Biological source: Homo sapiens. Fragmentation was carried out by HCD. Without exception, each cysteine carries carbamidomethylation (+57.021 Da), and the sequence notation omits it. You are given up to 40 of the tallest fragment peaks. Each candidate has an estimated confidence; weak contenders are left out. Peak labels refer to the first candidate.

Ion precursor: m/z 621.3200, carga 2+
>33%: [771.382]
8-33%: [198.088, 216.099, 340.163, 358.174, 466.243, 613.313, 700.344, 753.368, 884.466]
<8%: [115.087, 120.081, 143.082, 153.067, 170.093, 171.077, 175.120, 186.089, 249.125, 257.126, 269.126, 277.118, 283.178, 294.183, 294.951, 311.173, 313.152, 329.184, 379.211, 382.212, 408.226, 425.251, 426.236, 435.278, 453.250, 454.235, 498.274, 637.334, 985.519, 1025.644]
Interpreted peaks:
m/z 175.120: y1 +R
m/z 379.211: y3 +GF
m/z 466.243: y4 +S
m/z 613.313: y5 +F
m/z 700.344: y6 +S
m/z 771.382: y7 +A
m/z 884.466: y8 +I
m/z 985.519: y9 +T
m/z 143.082: b2 +AA
m/z 257.126: b3 +N
m/z 358.174: b4 +T
m/z 753.368: y7-18
m/z 340.163: b4-18
m/z 453.250: b5-18
m/z 454.235: b5-17
m/z 115.087: a2
m/z 186.089: internal AN
m/z 198.088: internal NT-18
m/z 216.099: internal NT
m/z 311.173: internal NTI-18
m/z 329.184: internal NTI
m/z 120.081: immonium F
Call: AANTIASFSGFR (0.99)
Mods: none
Monoisotopic mass: 1240.6200 Da
Source protein: Transmembrane protein 200A (TMEM200A, Q86VY9)
Residues: 206-217
Organism: Homo sapiens
Measured neutral mass: 1240.625 Da
Order not fixed by the main ion series: G10-F11